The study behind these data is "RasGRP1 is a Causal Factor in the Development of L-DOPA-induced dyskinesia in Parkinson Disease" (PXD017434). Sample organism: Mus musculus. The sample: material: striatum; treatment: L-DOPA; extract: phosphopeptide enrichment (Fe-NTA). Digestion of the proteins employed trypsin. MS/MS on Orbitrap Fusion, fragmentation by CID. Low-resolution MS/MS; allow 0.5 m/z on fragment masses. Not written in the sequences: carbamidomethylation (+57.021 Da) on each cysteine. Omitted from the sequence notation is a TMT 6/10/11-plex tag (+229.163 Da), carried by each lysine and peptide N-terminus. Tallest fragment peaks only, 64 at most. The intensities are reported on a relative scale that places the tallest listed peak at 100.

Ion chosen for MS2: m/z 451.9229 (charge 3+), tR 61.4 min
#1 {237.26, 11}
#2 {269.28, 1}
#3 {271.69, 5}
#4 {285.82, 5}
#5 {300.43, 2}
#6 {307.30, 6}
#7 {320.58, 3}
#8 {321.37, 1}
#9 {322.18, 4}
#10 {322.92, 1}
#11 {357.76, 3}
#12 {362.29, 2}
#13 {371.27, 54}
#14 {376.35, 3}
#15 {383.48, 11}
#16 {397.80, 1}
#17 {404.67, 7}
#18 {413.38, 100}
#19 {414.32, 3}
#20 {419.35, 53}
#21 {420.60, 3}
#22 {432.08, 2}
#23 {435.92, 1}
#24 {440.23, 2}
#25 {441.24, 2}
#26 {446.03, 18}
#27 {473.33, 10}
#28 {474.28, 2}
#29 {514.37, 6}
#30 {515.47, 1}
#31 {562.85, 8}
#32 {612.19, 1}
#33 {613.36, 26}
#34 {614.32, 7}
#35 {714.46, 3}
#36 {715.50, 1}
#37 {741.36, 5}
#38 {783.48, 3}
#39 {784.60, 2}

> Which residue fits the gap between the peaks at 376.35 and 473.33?
The residue matching the gap of 96.98 is proline (P), residue mass 97.05.

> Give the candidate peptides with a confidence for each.
ANVVTS(ph)PK (0.99)

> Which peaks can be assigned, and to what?
y1 +K = 376.35 | y2 +P = 473.33 | y2^2 = 237.26 | y4 +TS(ph) = 741.36 | y4^2 = 371.27 | b3 +ANV = 514.37 | b4 +V = 613.36 | b4^2 = 307.30 | b5 +T = 714.46 | b5^2 = 357.76 | y3-H3PO4^2 = 271.69 | y4-H3PO4^2 = 322.18 | b6-H3PO4 = 783.48 | parent-H3PO4^3 = 419.35 | parent-H2O^3 = 446.03 | y2 M+1 = 474.28 | b3 M+1 = 515.47 | b4 M+1 = 614.32 | b5 M+1 = 715.50 | b6-H3PO4 M+1 = 784.60

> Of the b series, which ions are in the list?
b3, b4 and b5.

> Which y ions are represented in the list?
y1, y2 and y4.

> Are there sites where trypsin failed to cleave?
No.